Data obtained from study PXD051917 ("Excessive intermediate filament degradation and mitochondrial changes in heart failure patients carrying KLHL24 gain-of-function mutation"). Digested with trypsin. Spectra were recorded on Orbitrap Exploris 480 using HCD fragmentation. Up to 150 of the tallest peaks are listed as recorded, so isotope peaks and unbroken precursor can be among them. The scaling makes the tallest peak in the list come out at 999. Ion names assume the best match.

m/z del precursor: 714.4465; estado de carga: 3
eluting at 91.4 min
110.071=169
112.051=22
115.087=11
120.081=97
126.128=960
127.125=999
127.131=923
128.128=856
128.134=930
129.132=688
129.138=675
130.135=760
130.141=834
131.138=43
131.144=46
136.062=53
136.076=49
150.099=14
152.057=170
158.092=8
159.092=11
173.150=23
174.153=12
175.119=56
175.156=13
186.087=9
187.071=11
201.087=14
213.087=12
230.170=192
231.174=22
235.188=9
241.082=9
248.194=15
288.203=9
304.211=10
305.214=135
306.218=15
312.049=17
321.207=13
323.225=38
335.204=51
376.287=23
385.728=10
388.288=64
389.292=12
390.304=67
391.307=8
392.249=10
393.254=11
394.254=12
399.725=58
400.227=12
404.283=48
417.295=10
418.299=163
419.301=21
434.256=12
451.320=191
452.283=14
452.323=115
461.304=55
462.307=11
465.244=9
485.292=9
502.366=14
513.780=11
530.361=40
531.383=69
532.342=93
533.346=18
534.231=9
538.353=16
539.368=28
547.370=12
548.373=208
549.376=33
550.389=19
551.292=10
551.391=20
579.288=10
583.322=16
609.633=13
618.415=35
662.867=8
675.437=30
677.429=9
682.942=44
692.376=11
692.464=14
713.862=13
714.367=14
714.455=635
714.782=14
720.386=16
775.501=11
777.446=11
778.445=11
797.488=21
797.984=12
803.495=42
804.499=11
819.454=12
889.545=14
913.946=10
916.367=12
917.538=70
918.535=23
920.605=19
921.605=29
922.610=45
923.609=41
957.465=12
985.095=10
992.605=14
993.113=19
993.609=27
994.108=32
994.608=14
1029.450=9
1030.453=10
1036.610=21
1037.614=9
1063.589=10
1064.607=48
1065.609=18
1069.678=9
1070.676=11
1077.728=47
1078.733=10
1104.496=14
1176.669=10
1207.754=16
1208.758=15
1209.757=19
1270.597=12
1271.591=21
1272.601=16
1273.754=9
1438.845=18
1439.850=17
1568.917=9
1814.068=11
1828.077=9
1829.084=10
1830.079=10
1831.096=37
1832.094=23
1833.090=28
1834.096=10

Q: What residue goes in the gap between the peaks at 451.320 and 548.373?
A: The gap is 97.053, which matches proline (P), residue mass 97.053.

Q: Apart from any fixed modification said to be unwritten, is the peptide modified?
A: Yes. The peptide carries the following: a TMTpro tag on the N-terminus, a TMTpro tag on K9 and a TMTpro tag on K11.

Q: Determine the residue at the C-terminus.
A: Lysine (K)

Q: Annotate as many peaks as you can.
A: y1 451.320, y2 548.373, y4 1077.728, y4++ 539.368, b1 418.299, b2 531.383, b3 618.415, b4 675.437, b5 803.495, b6 917.538, b7 1064.607, b9++ 797.488, y2-H2O 530.361, a1 390.304, a5 775.501, a6 889.545, a7 1036.610, internal-FPK[TMTpro] 677.429, imm(F) 120.081, tag ion 305.214, reporter ion 126.128, reporter ion 127.125, reporter ion 127.131, reporter ion 128.128, reporter ion 128.134, reporter ion 129.132, reporter ion 129.138, reporter ion 130.135, reporter ion 130.141, reporter ion 131.138, reporter ion 131.144, tag ion isotope 306.218, a1 isotope 391.307, b1 isotope 419.301, y1 isotope 452.323, y2 isotope 549.376, b9++ isotope 797.984, b5 isotope 804.499, b6 isotope 918.535, a7 isotope 1037.614, b7 isotope 1065.609, y4 isotope 1078.733

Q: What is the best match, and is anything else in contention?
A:
1) [TMTpro]-IISGQNFPK[TMTpro]PK[TMTpro]: confident